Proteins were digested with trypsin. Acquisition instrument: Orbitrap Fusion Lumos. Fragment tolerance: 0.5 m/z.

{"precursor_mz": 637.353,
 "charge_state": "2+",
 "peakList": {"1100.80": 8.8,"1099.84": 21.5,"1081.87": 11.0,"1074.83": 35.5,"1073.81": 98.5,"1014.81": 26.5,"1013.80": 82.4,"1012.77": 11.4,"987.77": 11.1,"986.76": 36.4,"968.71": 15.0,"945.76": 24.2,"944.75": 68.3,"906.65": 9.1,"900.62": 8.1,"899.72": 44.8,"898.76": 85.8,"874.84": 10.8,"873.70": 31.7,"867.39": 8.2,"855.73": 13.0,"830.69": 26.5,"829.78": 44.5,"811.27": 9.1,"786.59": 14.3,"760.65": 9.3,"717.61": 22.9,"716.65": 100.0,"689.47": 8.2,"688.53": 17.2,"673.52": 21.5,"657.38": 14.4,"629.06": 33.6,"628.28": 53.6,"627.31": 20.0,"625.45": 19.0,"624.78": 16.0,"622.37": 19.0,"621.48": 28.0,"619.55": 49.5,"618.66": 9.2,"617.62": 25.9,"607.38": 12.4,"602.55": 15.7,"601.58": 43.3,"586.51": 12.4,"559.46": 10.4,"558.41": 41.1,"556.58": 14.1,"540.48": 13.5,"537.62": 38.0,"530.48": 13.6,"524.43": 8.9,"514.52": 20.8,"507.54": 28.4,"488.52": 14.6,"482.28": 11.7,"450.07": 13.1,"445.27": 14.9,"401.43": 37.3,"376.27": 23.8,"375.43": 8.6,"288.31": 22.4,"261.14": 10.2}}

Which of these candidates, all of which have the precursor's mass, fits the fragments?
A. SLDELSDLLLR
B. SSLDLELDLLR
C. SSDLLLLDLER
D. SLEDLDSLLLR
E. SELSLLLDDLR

D (SLEDLDSLLLR). A count of matched b and y ions gives 14 for A, 6 for B, 2 for C, 16 for D and 5 for E.

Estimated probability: 99%
Labelled peaks: 288.31 y2+, 401.43 y3+, 445.27 b4+, 514.52 y4+, 537.62 y9++, 540.48 b5-H2O+, 558.41 b5+, 559.46 b5+ M+1, 601.58 y5+, 602.55 y5+ M+1, 628.28 precursor-H2O++, 673.52 b6+, 716.65 y6+, 717.61 y6+ M+1, 760.65 b7+, 829.78 y7+, 830.69 y7+ M+1, 855.73 b8-H2O+, 873.70 b8+, 874.84 b8+ M+1, 944.75 y8+, 945.76 y8+ M+1, 968.71 b9-H2O+, 986.76 b9+, 987.77 b9+ M+1, 1073.81 y9+, 1074.83 y9+ M+1, 1081.87 b10-H2O+, 1099.84 b10+, 1100.80 b10+ M+1